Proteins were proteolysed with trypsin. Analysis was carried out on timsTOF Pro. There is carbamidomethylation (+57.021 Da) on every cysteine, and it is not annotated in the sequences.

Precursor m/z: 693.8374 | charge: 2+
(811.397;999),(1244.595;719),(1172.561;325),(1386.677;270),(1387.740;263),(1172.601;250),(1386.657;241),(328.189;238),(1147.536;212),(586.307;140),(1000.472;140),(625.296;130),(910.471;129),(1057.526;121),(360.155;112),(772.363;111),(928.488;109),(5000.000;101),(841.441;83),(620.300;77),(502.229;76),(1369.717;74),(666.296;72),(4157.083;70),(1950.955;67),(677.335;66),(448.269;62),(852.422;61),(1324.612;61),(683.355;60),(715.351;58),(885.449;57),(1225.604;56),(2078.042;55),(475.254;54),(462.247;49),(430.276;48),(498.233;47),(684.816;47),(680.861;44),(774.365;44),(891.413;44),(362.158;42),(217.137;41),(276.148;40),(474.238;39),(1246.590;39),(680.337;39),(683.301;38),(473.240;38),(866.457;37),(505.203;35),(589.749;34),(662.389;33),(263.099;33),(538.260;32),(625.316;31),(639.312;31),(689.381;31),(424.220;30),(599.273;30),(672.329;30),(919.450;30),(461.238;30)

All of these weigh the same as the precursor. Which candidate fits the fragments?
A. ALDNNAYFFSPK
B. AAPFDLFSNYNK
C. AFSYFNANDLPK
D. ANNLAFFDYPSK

(B)

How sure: 0.99
Peak identities: 360.155 = int(PFD), 424.220 = y3, 473.240 = int(PFDL), 474.238 = a5, 502.229 = b5, 538.260 = y4, 625.296 = y5, 772.363 = y6, 885.449 = y7, 1000.472 = y8, 1147.536 = y9, 1244.595 = y10, 1386.677 = p